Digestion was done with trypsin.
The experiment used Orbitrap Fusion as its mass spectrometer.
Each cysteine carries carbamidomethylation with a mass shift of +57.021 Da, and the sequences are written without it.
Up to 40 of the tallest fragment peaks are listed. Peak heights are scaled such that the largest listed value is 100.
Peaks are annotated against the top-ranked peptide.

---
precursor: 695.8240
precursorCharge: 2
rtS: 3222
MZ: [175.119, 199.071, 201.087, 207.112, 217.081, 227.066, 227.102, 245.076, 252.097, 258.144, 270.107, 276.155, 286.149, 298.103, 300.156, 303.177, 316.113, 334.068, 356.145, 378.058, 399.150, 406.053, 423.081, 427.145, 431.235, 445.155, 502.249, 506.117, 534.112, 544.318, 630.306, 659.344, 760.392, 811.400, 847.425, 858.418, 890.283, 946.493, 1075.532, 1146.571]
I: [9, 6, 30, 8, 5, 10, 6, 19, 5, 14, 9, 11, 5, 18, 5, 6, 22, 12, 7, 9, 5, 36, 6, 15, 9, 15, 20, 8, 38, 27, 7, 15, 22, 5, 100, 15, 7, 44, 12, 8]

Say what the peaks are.
y1+ +R at 175.119 | y2+ +Q at 303.177 | y3+ +Q at 431.235 | y4+ +L at 544.318 | y5+ +D at 659.344 | y6+ +T at 760.392 | y7+ +S at 847.425 | y8+ +V at 946.493 | y9+ +E at 1075.532 | y10+ +A at 1146.571 | b2+ +ED at 245.076 | b3+ +A at 316.113 | b4+ +E at 445.155 | y2-NH3+ at 286.149 | b2-H2O+ at 227.066 | b3-H2O+ at 298.103 | b4-H2O+ at 427.145 | a2+ at 217.081 | internal AE at 201.087 | internal AEV at 300.156

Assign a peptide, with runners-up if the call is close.
EDAEVSTDLQQR - 0.99

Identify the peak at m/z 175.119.
The ion observed at m/z 175.119 is y1+. It represents the last residue (R), charge 1+.

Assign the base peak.
The signal at m/z 847.425 corresponds to y7+, namely the last 7 residues (STDLQQR), charge 1+.